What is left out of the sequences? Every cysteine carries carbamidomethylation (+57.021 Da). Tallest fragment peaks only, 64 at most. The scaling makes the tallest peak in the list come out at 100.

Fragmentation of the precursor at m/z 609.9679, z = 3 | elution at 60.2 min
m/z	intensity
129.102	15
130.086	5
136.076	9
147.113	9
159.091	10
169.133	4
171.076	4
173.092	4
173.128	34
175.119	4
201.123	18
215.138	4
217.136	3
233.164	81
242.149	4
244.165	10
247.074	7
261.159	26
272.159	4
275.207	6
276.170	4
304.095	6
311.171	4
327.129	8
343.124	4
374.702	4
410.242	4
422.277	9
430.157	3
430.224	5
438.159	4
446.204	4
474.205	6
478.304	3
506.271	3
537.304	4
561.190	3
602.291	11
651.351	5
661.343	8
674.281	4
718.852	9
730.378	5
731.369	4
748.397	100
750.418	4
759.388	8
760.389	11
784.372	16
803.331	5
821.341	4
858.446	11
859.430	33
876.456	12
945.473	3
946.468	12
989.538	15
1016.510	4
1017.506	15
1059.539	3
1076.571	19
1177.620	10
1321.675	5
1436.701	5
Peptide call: FLMDGSTSIQPNDFKK
Posterior probability: 99%
Alternative assignments: -
Molecular formula: C81H126N20O26S
Precursor error: -3.0 ppm
Matched intensity: 75%
Protein: Collagen alpha-6(VI) chain (COL6A6, A6NMZ7)
Neutral mass: 1826.882 Da
Order not fixed by the main ion series: F1-L2, G5-S6
Assignments:
129.102: y1-H2O
130.086: y1-NH3
147.113: y1
173.128: internal-SI-CO
201.123: internal-SI
233.164: a2
242.149: internal-IQ
247.074: internal-MD
261.159: b2
275.207: y2
276.170: internal-FK
304.095: internal-MDG
327.129: internal-PND
374.702: y6(2+)
422.277: y3
537.304: y4
602.291: internal-PNDFK
651.351: y5
661.343: y12(2+)
718.852: y13(2+)
731.369: y6-NH3
748.397: y6
784.372: y14(2+)
821.341: b8-H2O
858.446: y7-H2O
859.430: y7-NH3
876.456: y7
989.538: y8
1059.539: y9-NH3
1076.571: y9
1177.620: y10
1321.675: y12
1436.701: y13

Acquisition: Sample organism: Homo sapiens. The fragmentation method was HCD.